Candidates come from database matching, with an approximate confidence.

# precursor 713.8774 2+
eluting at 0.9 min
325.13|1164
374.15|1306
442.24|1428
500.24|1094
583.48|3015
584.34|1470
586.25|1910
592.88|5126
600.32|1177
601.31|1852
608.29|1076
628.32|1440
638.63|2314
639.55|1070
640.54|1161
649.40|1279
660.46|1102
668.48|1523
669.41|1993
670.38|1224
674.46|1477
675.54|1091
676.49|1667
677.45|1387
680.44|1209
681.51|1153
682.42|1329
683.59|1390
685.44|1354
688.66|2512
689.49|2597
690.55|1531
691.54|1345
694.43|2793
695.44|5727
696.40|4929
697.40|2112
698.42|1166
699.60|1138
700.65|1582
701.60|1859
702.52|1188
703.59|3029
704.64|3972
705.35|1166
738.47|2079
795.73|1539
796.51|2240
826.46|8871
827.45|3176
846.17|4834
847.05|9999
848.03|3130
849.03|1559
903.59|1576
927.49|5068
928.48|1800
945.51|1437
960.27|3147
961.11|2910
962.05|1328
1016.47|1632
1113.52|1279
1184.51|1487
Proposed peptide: IEAGETPEQALIR (confidence 99%)
Formula: C61H103N17O22 | Precursor mass error: -4.3 ppm | Intensity explained: 22% | Bond coverage: 5 of 12 | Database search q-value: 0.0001 | Order not shown by the fragments: I1-E2, G4-E5, P7-E8, Q9-R13
Peak annotations: 600.32 is y5+; 826.46 is y7+; 927.49 is y8+; 1113.52 is y10+; 1184.51 is y11+; 592.88 is y11++; 500.24 is b5+; 601.31 is b6+; 704.64 is prec-H2O++; 928.48 is y8+ 13C

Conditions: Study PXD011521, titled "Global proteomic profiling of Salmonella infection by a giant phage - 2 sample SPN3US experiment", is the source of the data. Digestion: trypsin. Instrument of acquisition: LTQ Orbitrap Velos. Low-resolution MS/MS; allow 0.5 m/z on fragment masses.